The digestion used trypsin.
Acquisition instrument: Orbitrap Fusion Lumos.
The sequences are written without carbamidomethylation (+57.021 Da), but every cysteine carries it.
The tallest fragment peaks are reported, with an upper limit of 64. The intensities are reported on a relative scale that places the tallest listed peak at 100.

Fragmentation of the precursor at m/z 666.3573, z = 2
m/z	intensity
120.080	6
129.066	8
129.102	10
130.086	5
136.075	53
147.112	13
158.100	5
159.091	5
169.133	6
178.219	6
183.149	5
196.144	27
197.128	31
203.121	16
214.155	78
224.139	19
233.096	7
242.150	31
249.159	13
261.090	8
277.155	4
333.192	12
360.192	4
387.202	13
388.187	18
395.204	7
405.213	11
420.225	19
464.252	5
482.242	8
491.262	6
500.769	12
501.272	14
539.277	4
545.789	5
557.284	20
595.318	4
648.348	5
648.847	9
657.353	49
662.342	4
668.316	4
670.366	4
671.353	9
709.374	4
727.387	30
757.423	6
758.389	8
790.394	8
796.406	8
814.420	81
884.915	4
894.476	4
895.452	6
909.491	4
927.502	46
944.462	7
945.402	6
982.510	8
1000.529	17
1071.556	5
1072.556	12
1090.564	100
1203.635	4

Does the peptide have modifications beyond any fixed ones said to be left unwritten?
No, none.

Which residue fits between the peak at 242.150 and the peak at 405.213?
A residue mass of 163.063, that of tyrosine (Y), matches the observed gap of 163.063.

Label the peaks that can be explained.
y1 +K = 147.112 | y2 +W = 333.192 | y3 +S = 420.225 | y4 +H = 557.284 | y5 +L = 670.366 | y6 +G = 727.387 | y7 +S = 814.420 | y8 +L = 927.502 | y8++ = 464.252 | y9 +Y = 1090.564 | y9++ = 545.789 | y10 +I = 1203.635 | b2 +QI = 242.150 | b3 +Y = 405.213 | b6 +LSG = 662.342 | y1-H2O = 129.102 | y1-NH3 = 130.086 | y4-H2O = 539.277 | y6-H2O = 709.374 | y7-H2O = 796.406 | y8-H2O = 909.491 | y9-H2O = 1072.556 | b2-H2O = 224.139 | b3-H2O = 387.202 | b3-NH3 = 388.187 | b4-NH3 = 501.272 | b7-H2O = 757.423 | b8-H2O = 894.476 | b9-NH3 = 982.510 | b9-H2O++ = 491.262 | a2 = 214.155 | parent-H2O++ = 657.353 | int. IY-CO = 249.159 | int. IY = 277.155 | int. SGLH = 395.204 | imm(Y) = 136.075 | imm(W) = 159.091

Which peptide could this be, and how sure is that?
QIYLSGLHSWK (very high)

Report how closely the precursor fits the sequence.
With a calculated m/z of 666.3590, the error comes to -2.5 ppm.

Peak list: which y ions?
y1, y2, y3, y4, y5, y6, y7, y8, y9 and y10.